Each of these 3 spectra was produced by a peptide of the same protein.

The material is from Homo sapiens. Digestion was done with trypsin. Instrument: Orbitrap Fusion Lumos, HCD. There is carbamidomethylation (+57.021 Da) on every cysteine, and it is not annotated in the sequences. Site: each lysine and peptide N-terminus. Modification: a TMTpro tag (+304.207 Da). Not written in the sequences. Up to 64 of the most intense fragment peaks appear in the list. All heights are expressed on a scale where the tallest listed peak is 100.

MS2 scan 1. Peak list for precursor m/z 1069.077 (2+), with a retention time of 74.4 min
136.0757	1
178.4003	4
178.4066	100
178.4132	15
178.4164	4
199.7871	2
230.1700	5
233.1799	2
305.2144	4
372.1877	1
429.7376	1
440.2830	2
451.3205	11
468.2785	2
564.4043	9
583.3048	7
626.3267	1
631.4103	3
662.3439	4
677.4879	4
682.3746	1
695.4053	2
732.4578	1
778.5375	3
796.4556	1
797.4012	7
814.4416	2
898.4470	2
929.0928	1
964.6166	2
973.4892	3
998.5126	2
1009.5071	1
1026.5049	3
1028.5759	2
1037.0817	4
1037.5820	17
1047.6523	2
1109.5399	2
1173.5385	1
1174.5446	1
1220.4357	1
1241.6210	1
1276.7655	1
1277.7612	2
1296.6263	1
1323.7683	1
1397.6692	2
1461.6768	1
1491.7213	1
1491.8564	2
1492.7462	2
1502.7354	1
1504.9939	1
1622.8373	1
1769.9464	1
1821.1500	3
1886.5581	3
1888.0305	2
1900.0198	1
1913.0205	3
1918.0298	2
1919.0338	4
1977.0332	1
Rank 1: YDVDTQM(ox)WTILK
Confidence in the match: 0.99
Close rivals: nothing close
Matched peaks:
451.3205,y1
564.4043,y2
583.3048,b2
797.4012,b4
1037.0817,precursor-CH4SO++
677.4879,y3
305.2144,cleaved tag
778.5375,y4
1026.5049,b6
1047.6523,y6-CH4SO
468.2785,b1
964.6166,y5
1109.5399,b7-CH4SO
998.5126,a6
898.4470,b5
440.2830,a1
1174.5446,b7 M+1
1173.5385,b7
682.3746,b3
1276.7655,y8-CH4SO
136.0757,Imm-Y
1622.8373,b11-CH4SO
Likely co-fragmented peptide: NENPVDYTVQIPPSTTYAITPM(ox)K (3+), giving b3 662.3439, y3 695.4053, y4 796.4556, b6 973.4892

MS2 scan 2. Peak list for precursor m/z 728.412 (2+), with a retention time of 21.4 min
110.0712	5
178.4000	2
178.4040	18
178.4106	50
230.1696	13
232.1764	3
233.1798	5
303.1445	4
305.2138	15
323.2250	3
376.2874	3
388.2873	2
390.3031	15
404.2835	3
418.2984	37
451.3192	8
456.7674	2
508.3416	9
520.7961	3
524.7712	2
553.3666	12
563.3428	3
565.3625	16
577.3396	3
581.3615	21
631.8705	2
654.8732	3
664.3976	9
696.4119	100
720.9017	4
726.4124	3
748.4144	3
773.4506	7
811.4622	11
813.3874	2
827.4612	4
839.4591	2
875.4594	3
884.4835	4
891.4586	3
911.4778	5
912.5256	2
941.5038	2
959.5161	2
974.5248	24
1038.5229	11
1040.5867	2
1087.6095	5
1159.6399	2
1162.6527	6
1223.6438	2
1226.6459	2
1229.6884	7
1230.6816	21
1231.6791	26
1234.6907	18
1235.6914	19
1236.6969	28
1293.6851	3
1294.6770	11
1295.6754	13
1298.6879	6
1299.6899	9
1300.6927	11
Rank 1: IYM(ox)YGGK
Confidence in the match: 0.98
Close rivals: nothing close
Matched peaks:
696.4119,precursor-CH4SO++
418.2984,b1
974.5248,y6-CH4SO
581.3615,b2
565.3625,y3
390.3031,a1
305.2138,cleaved tag
553.3666,a2
1038.5229,y6
811.4622,y5-CH4SO
664.3976,b3-CH4SO
508.3416,y2
451.3192,y1
827.4612,b4-CH4SO
884.4835,b5-CH4SO
875.4594,y5
891.4586,b4
941.5038,b6-CH4SO

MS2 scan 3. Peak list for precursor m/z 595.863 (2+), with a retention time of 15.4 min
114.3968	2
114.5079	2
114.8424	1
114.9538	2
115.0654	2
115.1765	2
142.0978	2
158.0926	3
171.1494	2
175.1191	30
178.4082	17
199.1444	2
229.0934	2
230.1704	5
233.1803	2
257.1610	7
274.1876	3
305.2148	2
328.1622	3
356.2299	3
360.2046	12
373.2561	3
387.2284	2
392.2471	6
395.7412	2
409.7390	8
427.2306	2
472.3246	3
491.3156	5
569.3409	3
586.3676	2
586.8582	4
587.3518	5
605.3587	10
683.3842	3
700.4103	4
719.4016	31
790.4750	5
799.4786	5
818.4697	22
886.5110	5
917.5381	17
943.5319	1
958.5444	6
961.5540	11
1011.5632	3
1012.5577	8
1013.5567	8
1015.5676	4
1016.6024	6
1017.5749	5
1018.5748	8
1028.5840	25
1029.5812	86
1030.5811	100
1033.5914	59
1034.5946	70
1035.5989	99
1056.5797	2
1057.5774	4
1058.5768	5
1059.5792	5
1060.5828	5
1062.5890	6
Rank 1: SVNNVVVR
Confidence in the match: 0.99
Close rivals: nothing close
Matched peaks:
719.4016,b4
175.1191,y1
818.4697,b5
917.5381,b6
605.3587,b3
257.1610,y2-NH3
392.2471,b1
1016.6024,b7
799.4786,y7
491.3156,b2
587.3518,precursor-NH3++
790.4750,a5
586.8582,precursor-H2O++
700.4103,y6
373.2561,y3
274.1876,y2
328.1622,internal VNN
569.3409,y5-NH3
472.3246,y4
158.0926,y1-NH3
356.2299,y3-NH3
683.3842,y6-NH3
586.3676,y5
427.2306,internal VNNV
305.2148,cleaved tag

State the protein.
Attractin (ATRN, O75882).

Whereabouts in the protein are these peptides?
SVNNVVVR (385-392), IYMYGGK (404-410), YDVDTQMWTILK (537-548).

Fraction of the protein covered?
The covered part amounts to 27 of 1429 residues (2%).